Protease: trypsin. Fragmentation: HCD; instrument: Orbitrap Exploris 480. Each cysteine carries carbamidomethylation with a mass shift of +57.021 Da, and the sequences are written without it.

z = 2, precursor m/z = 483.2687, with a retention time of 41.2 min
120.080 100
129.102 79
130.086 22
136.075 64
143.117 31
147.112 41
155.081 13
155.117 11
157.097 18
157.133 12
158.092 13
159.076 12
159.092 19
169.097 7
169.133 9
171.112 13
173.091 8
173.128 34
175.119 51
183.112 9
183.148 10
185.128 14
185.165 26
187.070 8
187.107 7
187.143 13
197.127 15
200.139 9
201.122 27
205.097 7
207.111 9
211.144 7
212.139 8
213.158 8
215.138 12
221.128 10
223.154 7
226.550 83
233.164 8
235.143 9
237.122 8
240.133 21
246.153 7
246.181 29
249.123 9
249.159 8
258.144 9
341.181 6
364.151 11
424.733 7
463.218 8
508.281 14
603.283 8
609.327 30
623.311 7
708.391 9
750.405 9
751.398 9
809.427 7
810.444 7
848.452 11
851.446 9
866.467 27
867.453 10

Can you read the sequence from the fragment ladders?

The precursor m/z of 483.2687 at charge 2+ translates to a neutral mass of 964.523 Da.

The y-ion series, read from the C-terminus, with a start of 19.018 (water plus a proton):
y1 147.112: +128.094 = K
y2 246.181: +99.069 = V
y4 508.281: +262.100 = a gap (could be D + F, or M + M, in either order)
y5 609.327: +101.046 = T
y6 708.391: +99.064 = V
y8 866.467: +158.076 = a gap (could be A + S, or G + T, in either order)
MH+ minus the last y ion: 99.06 = V

b ions: N-terminus first, starting mass one proton (1.007):
b 157.097: +156.090 = a gap (could be R, or G + V, in either order)
b 258.144: +101.047 = T

Joining the ladders at b 157.097 and y 866.467: 57.03 = G

The steps fix VGTVT<gap 262.100>VK, where a mass stands for residues that they leave open.

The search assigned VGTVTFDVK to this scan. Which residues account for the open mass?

262.100 = FD (calculated 262.095)
Its calculated mass is 964.523 Da, and the precursor gives 964.523.

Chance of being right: 0.99
Peaks accounted for:
147.112 y1
246.181 y2
508.281 y4
609.327 y5
708.391 y6
866.467 y8
157.097 b2
258.144 b3
130.086 y1-NH3
848.452 y8-H2O
424.733 y8-H2O++
240.133 b3-H2O
129.102 a2
364.151 TFD internal
463.218 VTFD internal
120.080 imm. F